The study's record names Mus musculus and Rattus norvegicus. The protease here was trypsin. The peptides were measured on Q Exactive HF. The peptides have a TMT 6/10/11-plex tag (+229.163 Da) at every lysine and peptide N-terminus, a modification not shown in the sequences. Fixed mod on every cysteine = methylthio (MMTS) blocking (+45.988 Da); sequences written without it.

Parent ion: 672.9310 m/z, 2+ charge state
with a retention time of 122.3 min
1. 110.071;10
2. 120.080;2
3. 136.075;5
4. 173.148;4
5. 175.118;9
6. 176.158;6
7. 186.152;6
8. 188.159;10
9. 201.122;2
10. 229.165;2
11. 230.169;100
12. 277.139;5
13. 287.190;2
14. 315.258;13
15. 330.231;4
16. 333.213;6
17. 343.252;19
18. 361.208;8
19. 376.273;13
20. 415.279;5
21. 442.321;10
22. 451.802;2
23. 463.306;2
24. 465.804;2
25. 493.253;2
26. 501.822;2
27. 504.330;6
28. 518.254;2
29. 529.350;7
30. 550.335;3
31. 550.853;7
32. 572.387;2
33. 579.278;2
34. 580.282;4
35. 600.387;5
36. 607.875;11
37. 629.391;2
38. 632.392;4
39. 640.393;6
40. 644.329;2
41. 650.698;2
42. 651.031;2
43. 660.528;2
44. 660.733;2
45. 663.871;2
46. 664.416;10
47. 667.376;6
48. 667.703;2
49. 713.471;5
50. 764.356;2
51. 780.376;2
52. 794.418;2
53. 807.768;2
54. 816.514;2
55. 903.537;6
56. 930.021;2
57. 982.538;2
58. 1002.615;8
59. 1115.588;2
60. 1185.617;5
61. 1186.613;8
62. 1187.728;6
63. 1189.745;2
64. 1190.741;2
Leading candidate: LVSAIQQK, 0.99
Modifications: only the fixed ones; Elemental formula: C55[13C]8H111N13[15N]2O16; Monoisotopic mass: 1343.8542 Da; Error: -5.0 ppm; Intensity explained: 52%; Organism: Rattus norvegicus; Measured neutral mass: 1343.847 Da; Residues the ladder does not order: none
What each peak is: [(230.169, "tag ion"), (343.252, "b1"), (376.273, "y1"), (315.258, "a1"), (442.321, "b2"), (664.416, "precursor-NH3++"), (1002.615, "y7"), (529.350, "b3"), (903.537, "y6"), (504.330, "y2"), (713.471, "b5"), (600.387, "b4"), (632.392, "y3"), (816.514, "y5")]